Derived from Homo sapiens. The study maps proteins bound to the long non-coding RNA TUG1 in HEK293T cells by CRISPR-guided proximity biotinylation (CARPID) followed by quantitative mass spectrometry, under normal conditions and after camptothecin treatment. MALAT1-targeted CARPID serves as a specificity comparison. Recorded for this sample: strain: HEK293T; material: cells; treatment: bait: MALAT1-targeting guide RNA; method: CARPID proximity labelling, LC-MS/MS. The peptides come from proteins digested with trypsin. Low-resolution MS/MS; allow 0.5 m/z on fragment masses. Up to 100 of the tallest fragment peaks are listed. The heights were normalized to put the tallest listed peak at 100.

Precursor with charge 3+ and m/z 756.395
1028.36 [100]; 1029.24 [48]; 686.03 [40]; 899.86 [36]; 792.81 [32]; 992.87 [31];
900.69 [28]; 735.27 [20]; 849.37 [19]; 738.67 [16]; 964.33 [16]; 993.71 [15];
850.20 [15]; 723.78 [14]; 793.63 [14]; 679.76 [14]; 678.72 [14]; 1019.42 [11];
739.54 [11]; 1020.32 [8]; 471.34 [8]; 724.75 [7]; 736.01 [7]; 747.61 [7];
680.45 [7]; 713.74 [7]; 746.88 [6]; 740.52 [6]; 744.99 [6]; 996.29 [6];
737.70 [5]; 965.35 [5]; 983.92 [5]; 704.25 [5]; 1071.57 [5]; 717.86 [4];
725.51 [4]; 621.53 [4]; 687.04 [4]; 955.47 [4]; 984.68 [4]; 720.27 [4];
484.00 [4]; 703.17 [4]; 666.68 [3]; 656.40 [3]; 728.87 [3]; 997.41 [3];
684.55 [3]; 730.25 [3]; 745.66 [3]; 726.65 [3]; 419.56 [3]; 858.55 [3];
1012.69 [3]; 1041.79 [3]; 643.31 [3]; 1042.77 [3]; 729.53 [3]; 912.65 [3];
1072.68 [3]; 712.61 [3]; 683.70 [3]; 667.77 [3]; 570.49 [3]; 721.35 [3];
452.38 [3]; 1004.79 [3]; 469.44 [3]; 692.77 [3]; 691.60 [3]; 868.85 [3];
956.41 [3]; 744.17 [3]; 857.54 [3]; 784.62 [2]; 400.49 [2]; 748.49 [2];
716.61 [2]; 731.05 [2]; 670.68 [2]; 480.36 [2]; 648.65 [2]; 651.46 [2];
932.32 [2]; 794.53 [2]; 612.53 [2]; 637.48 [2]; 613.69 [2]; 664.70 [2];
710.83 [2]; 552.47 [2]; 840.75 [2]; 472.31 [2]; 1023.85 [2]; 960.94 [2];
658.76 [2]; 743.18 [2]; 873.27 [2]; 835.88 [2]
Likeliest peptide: VLAGQTLDIN(+0.98)M(+15.99)AGEPKPDRPK
P(correct): 0.85
Close rivals: something unlisted (confidence 0.15)
PTMs: deamidation on N10 and oxidation on M11 | Chemical formula: C97H163N27O33S | Monoisotopic mass: 2266.1627 Da | Explained intensity: 43% | Source protein: RNA-binding protein Raly (RALY, Q9UKM9) | Position in protein: 79-99 | Taxon: Homo sapiens | Measured neutral mass: 2266.163 Da
Fragment assignments: 1028.36 -> y19 2+, 686.03 -> y19 3+, 899.86 -> y16 2+, 792.81 -> y14 2+, 992.87 -> y18 2+, 735.27 -> y13 2+, 849.37 -> y15 2+, 964.33 -> y17 2+, 723.78 -> y20 3+, 678.72 -> y12 2+, 1019.42 -> y19-H2O 2+ or y19-NH3 2+